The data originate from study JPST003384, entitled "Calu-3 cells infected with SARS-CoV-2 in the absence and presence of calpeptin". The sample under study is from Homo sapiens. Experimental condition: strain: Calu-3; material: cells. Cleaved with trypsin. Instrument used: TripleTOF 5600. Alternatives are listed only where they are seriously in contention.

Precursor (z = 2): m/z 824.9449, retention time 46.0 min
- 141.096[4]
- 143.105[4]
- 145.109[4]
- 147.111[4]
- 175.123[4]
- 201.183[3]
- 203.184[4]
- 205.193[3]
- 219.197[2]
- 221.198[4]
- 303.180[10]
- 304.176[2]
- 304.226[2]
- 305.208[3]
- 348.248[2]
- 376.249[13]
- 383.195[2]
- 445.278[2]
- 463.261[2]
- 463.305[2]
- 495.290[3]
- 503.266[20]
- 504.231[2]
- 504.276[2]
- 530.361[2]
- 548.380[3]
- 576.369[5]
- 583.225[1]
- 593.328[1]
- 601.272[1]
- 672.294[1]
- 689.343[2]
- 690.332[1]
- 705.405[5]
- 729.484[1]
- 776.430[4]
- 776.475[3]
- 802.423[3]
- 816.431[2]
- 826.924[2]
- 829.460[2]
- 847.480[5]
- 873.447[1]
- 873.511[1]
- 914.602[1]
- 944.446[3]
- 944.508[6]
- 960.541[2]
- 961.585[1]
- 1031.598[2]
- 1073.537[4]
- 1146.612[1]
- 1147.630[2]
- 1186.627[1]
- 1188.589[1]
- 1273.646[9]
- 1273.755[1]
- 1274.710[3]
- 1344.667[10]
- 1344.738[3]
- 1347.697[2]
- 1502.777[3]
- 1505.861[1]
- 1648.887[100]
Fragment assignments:
| m/z | ion |
|---|---|
| 175.123 | y1 +R |
| 303.180 | y2 +Q |
| 503.266 | y4 +AE |
| 802.423 | y7 +IAD |
| 873.447 | y8 +A |
| 1073.537 | y10 +EA |
| 1186.627 | y11 +L |
| 1273.646 | y12 +S |
| 376.249 | b1 +[iTRAQ8plex]-A |
| 576.369 | b3 +SL |
| 705.405 | b4 +E |
| 847.480 | b6 +AA |
| 1031.598 | b8 +IA |
| 1146.612 | b9 +D |
| 601.272 | y5-NH3 |
| 672.294 | y6-NH3 |
| 445.278 | b2-H2O |
| 829.460 | b6-H2O |
| 348.248 | a1 |
| 548.380 | a3 |
| 816.431 | parent-NH3^2+ |
| 1648.887 | parent |
Potential peptides:
  [iTRAQ8plex]-ASLEAAIADAEQR | 0.99
Chemical formula: C62[13C]7H117N20[15N]O25; Error: +1.1 ppm; Bonds covered: 10 of 12; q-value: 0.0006; Taxon: Homo sapiens; Residues the ladder does not order: I7-A8, A10-E11